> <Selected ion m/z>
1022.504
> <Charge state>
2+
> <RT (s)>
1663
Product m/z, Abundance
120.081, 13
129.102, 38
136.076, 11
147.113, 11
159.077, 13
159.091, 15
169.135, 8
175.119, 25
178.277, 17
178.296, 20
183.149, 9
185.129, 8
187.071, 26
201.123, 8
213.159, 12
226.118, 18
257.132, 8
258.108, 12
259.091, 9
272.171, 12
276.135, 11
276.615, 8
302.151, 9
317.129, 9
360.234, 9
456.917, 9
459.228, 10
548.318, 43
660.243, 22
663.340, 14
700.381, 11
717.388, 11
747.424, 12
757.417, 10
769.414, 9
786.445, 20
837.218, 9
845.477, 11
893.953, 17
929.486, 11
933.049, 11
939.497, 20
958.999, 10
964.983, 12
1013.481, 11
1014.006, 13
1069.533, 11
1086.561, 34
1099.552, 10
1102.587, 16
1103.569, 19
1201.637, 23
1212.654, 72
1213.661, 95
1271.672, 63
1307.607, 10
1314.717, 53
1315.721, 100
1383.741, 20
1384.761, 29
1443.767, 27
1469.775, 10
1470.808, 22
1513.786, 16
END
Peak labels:
| m/z | ion |
|---|---|
| 175.119 | y_1 |
| 272.171 | y_2 |
| 548.318 | y_4 |
| 663.340 | y_5 |
| 939.497 | y_7 |
| 1086.561 | y_8 |
| 1271.672 | y_10 |
| 1384.761 | y_11 |
| 1513.786 | y_12 |
| 893.953 | y_15^2+ |
| 964.983 | y_17^2+ |
| 187.071 | b_2 |
| 258.108 | b_3 |
| 660.243 | b_7 |
| 1069.533 | y_8-NH3 |
| 159.077 | a_2 |
| 120.081 | imm F |
| 136.076 | imm Y |
Matches:
1) DAASGEEIGKFYLDLYPR: very strong, 99%
Mods: none; Theoretical neutral mass: 2042.9949 Da; Share of listed intensity explained: 31%; Bond coverage: 12 of 17; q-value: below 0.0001; Source protein: Thimet oligopeptidase (Thop1, Q8C1A5); Position in protein: 401-418; Taxon: Mus musculus; Neutral mass: 2042.993 Da; Order not shown by the fragments: S4-E6, G9-K10, Y12-L13, L15-Y16

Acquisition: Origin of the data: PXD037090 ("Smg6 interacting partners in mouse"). Sample: Mus musculus. The study asks how the NMD endonuclease SMG6 acts in male germ cells and whether it links to the chromatoid body and the piRNA pathway. Testis lysates from adult mice were immunoprecipitated with anti-SMG6, anti-SMG7 or rabbit IgG control, and the bound proteins were identified by mass spectrometry. Sample conditions: material: chromatoid body from testis; genotype: control (Smg6 floxed, Ngn3-Cre negative); extract: DDX4 immunoprecipitation (chromatoid body isolation). Peptides were produced with trypsin as the protease. Fragment spectra were generated by HCD and measured on LTQ Orbitrap Elite.